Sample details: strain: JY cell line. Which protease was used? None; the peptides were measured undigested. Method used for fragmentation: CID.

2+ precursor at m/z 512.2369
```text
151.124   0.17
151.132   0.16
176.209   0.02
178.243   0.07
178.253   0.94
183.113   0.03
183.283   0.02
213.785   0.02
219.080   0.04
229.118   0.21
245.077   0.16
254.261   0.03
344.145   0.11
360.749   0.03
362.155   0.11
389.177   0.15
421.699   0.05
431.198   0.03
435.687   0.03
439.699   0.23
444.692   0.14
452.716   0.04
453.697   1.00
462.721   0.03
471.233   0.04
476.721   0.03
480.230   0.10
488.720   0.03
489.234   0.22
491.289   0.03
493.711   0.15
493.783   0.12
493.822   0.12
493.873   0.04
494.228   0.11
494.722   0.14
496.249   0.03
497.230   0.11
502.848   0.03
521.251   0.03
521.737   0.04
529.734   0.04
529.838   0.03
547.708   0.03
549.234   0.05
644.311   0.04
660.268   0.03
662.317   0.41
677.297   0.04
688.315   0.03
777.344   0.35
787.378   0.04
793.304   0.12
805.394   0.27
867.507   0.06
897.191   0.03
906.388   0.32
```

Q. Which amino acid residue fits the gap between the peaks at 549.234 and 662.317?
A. Gap of 113.083 observed, consistent with residue mass 113.084 for leucine or isoleucine (L/I).

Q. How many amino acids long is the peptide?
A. Its length is 9 residues.

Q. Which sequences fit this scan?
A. AM(ox)KSDIDEV
Reliability: 99%

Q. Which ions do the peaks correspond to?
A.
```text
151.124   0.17 ?
151.132   0.16 ?
176.209   0.02 ?
178.243   0.07 ?
178.253   0.94 ?
183.113   0.03 ?
183.283   0.02 ?
213.785   0.02 ?
219.080   0.04 b2
229.118   0.21 y2-H2O
245.077   0.16 DE internal
254.261   0.03 ?
344.145   0.11 y3-H2O
360.749   0.03 ?
362.155   0.11 y3
389.177   0.15 b7 2+
421.699   0.05 ?
431.198   0.03 ?
435.687   0.03 ?
439.699   0.23 ?
444.692   0.14 b8-H2O 2+
452.716   0.04 ?
453.697   1.00 b8 2+
462.721   0.03 ?
471.233   0.04 ?
476.721   0.03 y8 2+
480.230   0.10 ?
488.720   0.03 ?
489.234   0.22 ?
491.289   0.03 ?
493.711   0.15 ?
493.783   0.12 ?
493.822   0.12 ?
493.873   0.04 ?
494.228   0.11 ?
494.722   0.14 ?
496.249   0.03 ?
497.230   0.11 ?
502.848   0.03 ?
521.251   0.03 ?
521.737   0.04 ?
529.734   0.04 ?
529.838   0.03 ?
547.708   0.03 ?
549.234   0.05 b5
644.311   0.04 b6-H2O
660.268   0.03 ?
662.317   0.41 b6
677.297   0.04 y6
688.315   0.03 ?
777.344   0.35 b7
787.378   0.04 y7-H2O
793.304   0.12 ?
805.394   0.27 y7
867.507   0.06 ?
897.191   0.03 ?
906.388   0.32 b8
```

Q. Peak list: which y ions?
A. y3, y6, y7 and y8.

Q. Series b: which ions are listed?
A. b2, b5, b6, b7 and b8.

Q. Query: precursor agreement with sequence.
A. Since the calculated m/z is 512.2368, the error works out to +0.2 ppm.